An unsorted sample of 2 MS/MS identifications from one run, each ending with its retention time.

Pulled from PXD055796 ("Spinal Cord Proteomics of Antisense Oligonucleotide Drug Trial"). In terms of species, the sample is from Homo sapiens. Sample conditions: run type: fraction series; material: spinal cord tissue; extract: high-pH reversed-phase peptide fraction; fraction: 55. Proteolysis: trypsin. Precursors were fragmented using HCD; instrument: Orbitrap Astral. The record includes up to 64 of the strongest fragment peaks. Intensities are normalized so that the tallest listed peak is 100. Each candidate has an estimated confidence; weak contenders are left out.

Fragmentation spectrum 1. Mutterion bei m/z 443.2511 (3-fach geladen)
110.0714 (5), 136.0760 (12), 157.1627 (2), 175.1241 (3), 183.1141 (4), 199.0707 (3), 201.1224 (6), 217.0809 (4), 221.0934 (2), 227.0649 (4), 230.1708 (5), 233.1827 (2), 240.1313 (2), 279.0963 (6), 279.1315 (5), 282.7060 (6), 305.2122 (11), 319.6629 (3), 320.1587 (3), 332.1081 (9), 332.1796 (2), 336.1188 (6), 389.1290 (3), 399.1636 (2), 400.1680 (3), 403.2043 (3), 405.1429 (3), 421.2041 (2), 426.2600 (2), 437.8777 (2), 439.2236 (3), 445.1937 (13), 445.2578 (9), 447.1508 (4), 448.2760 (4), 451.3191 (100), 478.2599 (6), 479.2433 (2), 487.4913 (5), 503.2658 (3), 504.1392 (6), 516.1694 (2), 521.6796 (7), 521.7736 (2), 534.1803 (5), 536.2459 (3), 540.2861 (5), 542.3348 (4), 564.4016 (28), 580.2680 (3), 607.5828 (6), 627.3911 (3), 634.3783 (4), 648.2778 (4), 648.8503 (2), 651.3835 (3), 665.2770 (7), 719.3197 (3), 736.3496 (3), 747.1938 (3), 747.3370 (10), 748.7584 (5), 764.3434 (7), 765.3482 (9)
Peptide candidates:
* LSEDYGVLK[TMTpro] 0.98
Identified fragments:
110.0714 (5) (?), 136.0760 (12) (Y immonium), 157.1627 (2) (?), 175.1241 (3) (?), 183.1141 (4) (b2-H2O), 199.0707 (3) (SE-H2O internal), 201.1224 (6) (b2), 217.0809 (4) (SE internal), 221.0934 (2) (YG internal), 227.0649 (4) (?), 230.1708 (5) (?), 233.1827 (2) (?), 240.1313 (2) (?), 279.0963 (6) (DY internal), 279.1315 (5) (?), 282.7060 (6) (y2++), 305.2122 (11) (tag ion), 319.6629 (3) (?), 320.1587 (3) (YGV internal), 332.1081 (9) (SED internal), 332.1796 (2) (?), 336.1188 (6) (DYG internal), 389.1290 (3) (?), 399.1636 (2) (?), 400.1680 (3) (?), 403.2043 (3) (?), 405.1429 (3) (?), 421.2041 (2) (?), 426.2600 (2) (?), 437.8777 (2) (?), 439.2236 (3) (?), 445.1937 (13) (b4), 445.2578 (9) (?), 447.1508 (4) (?), 448.2760 (4) (?), 451.3191 (100) (y1), 478.2599 (6) (?), 479.2433 (2) (?), 487.4913 (5) (?), 503.2658 (3) (?), 504.1392 (6) (?), 516.1694 (2) (?), 521.6796 (7) (?), 521.7736 (2) (?), 534.1803 (5) (?), 536.2459 (3) (?), 540.2861 (5) (?), 542.3348 (4) (?), 564.4016 (28) (y2), 580.2680 (3) (?), 607.5828 (6) (?), 627.3911 (3) (?), 634.3783 (4) (?), 648.2778 (4) (?), 648.8503 (2) (?), 651.3835 (3) (?), 665.2770 (7) (b6), 719.3197 (3) (?), 736.3496 (3) (a7), 747.1938 (3) (?), 747.3370 (10) (?), 748.7584 (5) (?), 764.3434 (7) (b7), 765.3482 (9) (?)
RT (min): 4.8

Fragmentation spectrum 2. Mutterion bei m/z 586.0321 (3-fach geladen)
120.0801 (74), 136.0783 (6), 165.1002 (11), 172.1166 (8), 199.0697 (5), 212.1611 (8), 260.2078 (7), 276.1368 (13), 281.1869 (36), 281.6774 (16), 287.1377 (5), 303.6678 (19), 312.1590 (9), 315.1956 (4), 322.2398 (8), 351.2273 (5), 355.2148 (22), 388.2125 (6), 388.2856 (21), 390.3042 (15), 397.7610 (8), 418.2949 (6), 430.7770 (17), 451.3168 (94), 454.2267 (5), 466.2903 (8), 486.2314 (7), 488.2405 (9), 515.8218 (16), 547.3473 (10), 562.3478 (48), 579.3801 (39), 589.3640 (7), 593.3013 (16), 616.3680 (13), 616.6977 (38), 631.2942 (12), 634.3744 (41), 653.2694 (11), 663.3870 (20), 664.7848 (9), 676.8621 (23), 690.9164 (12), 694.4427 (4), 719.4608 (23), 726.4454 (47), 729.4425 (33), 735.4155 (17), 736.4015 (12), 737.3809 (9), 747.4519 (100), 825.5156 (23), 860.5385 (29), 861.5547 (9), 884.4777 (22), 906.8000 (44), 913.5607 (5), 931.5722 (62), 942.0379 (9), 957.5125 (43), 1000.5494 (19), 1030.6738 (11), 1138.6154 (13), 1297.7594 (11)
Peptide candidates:
* [TMTpro]-IESLIAVFQK[TMTpro] 0.99
Identified fragments:
120.0801 (74) (F immonium), 136.0783 (6) (?), 165.1002 (11) (?), 172.1166 (8) (?), 199.0697 (5) (?), 212.1611 (8) (?), 260.2078 (7) (?), 276.1368 (13) (?), 281.1869 (36) (?), 281.6774 (16) (y2-NH3++), 287.1377 (5) (?), 303.6678 (19) (?), 312.1590 (9) (?), 315.1956 (4) (?), 322.2398 (8) (?), 351.2273 (5) (?), 355.2148 (22) (y3-NH3++), 388.2125 (6) (?), 388.2856 (21) (?), 390.3042 (15) (a1), 397.7610 (8) (?), 418.2949 (6) (b1), 430.7770 (17) (?), 451.3168 (94) (y1), 454.2267 (5) (?), 466.2903 (8) (?), 486.2314 (7) (?), 488.2405 (9) (?), 515.8218 (16) (?), 547.3473 (10) (b2), 562.3478 (48) (y2-NH3), 579.3801 (39) (y2), 589.3640 (7) (?), 593.3013 (16) (?), 616.3680 (13) (b3-H2O), 616.6977 (38) (?), 631.2942 (12) (?), 634.3744 (41) (b3), 653.2694 (11) (?), 663.3870 (20) (?), 664.7848 (9) (?), 676.8621 (23) (?), 690.9164 (12) (?), 694.4427 (4) (?), 719.4608 (23) (a4), 726.4454 (47) (y3), 729.4425 (33) (b4-H2O), 735.4155 (17) (?), 736.4015 (12) (?), 737.3809 (9) (?), 747.4519 (100) (b4), 825.5156 (23) (y4), 860.5385 (29) (b5), 861.5547 (9) (?), 884.4777 (22) (?), 906.8000 (44) (?), 913.5607 (5) (b6-H2O), 931.5722 (62) (b6), 942.0379 (9) (?), 957.5125 (43) (?), 1000.5494 (19) (?), 1030.6738 (11) (?), 1138.6154 (13) (?), 1297.7594 (11) (?)
RT (min): 15.0